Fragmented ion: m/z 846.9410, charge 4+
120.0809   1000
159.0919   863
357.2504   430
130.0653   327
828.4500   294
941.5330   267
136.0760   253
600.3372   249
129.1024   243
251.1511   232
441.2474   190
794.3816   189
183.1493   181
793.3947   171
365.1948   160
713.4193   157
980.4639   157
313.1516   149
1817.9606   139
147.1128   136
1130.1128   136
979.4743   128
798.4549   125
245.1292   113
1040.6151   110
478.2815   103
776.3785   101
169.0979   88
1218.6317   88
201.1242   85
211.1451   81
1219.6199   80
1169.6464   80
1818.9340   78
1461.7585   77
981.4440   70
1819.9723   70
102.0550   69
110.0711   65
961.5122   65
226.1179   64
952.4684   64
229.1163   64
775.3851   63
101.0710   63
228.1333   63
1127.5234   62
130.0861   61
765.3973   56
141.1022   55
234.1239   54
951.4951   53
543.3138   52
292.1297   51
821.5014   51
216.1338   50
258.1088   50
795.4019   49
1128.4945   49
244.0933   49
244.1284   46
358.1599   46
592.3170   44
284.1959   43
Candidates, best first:
  LHNLNSN[+0.9840]WFPAGSKPFIYQEVIDLGGEPIK [low]
  LHNLNSNWFPAGSKPFIYQ[+0.9840]EVIDLGGEPIK [very low]
  LHNLNSNWFPAGSKPFIYQEVIDLGGEPIK via the M+1 peak [very low]
Ions assigned (best match): 147.11 is y1; 357.25 is y3; 543.31 is y5; 600.34 is y6; 713.42 is y7; 828.45 is y8; 941.53 is y9; 1040.62 is y10; 1169.65 is y11; 1817.96 is y16; 251.15 is b2; 365.19 is b3; 478.28 is b4; 592.32 is b5; 794.38 is b7; 980.46 is b8; 1127.52 is b9; 129.10 is y1-H2O; 130.09 is y1-NH3; 776.38 is b7-H2O; 775.39 is b14-H2O 2+; 952.47 is a8; 141.10 is internal PA-CO; 169.10 is internal PA; 183.15 is internal PI-CO; 211.15 is internal PI; 216.13 is internal SK; 226.12 is internal PAG; 228.13 is internal NL; 244.09 is internal GGE; 245.13 is internal FP; 258.11 is internal QE; 292.13 is internal YQ; 313.15 is internal PAGS; 441.25 is internal PAGSK; 101.07 is Q immonium; 102.06 is E immonium; 110.07 is H immonium; 120.08 is F immonium; 136.08 is Y immonium; 159.09 is W immonium

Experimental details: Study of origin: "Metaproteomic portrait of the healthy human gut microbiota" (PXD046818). Conditions of this sample: organism: human gut metagenome; material: feces; clinical group: healthy. Proteins were proteolysed with trypsin. Instrument and fragmentation method: orbitrap, HCD.